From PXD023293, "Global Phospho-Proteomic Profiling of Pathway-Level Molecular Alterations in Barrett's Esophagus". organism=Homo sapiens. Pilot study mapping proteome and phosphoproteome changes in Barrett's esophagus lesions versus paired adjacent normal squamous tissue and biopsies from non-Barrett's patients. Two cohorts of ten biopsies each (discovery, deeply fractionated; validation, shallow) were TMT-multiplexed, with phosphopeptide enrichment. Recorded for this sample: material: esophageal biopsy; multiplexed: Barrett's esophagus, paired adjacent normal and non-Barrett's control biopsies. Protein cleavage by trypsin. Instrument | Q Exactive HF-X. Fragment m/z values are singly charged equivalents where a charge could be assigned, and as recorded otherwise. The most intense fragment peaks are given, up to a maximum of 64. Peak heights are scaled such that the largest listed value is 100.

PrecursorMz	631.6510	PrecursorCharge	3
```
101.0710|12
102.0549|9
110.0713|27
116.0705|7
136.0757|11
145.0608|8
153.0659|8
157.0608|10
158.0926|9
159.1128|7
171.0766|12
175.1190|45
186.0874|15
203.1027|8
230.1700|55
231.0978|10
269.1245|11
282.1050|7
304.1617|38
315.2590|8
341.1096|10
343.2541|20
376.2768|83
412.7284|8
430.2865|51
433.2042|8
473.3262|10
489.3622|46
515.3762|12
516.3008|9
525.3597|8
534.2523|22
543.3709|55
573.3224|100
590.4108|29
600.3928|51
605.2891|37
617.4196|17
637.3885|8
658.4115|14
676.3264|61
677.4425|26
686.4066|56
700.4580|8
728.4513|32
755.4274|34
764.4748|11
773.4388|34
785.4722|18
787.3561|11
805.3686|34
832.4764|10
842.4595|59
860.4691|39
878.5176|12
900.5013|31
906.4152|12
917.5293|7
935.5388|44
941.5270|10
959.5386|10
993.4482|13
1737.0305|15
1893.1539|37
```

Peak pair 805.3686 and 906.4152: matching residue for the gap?
The gap equals 101.0466 and corresponds to threonine (T), which has a residue mass of 101.0477.

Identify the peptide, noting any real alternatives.
(tmt)-LSLGQGDSTEAATEER (confidence 99%)

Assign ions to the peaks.
immonium Q	101.0710
immonium E	102.0549
y1-NH3	158.0926
y1	175.1190
tag ion	230.1700
y2	304.1617
a1	315.2590
b1	343.2541
b2	430.2865
y3	433.2042
a3	515.3762
b3-H2O	525.3597
y4	534.2523
b3	543.3709
b4	600.3928
y5	605.2891
y6	676.3264
a5	700.4580
b5	728.4513
b6	785.4722
y7-H2O	787.3561
y7	805.3686
b7	900.5013
y8	906.4152
y9	993.4482